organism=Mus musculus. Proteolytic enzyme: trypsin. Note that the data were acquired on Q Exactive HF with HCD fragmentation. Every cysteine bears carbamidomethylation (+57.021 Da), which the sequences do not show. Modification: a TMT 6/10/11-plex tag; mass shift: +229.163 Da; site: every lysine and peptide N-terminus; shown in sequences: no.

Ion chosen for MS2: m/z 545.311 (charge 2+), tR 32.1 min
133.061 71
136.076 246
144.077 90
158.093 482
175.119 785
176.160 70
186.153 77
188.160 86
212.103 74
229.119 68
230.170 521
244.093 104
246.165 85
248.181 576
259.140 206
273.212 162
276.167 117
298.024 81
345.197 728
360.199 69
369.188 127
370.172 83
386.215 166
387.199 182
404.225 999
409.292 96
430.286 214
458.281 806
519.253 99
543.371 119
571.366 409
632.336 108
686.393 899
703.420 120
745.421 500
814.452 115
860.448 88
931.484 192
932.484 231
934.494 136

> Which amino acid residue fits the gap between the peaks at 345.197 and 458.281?
A residue mass of 113.084, that of leucine or isoleucine (L/I), matches the observed gap of 113.084.

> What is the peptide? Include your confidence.
DLLDQTR - 99%

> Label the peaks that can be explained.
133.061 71 ?
136.076 246 ?
144.077 90 ?
158.093 482 y1-NH3+
175.119 785 y1+
176.160 70 ?
186.153 77 ?
188.160 86 ?
212.103 74 ?
229.119 68 int LD
230.170 521 cleaved tag
244.093 104 int DQ
246.165 85 ?
248.181 576 ?
259.140 206 y2-NH3+
273.212 162 ?
276.167 117 y2+
298.024 81 ?
345.197 728 b1+
360.199 69 ?
369.188 127 ?
370.172 83 ?
386.215 166 y3-H2O+
387.199 182 y3-NH3+
404.225 999 y3+
409.292 96 ?
430.286 214 a2+
458.281 806 b2+
519.253 99 y4+
543.371 119 a3+
571.366 409 b3+
632.336 108 y5+
686.393 899 b4+
703.420 120 ?
745.421 500 y6+
814.452 115 b5+
860.448 88 ?
931.484 192 ?
932.484 231 ?
934.494 136 ?

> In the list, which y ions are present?
y1, y2, y3, y4, y5 and y6.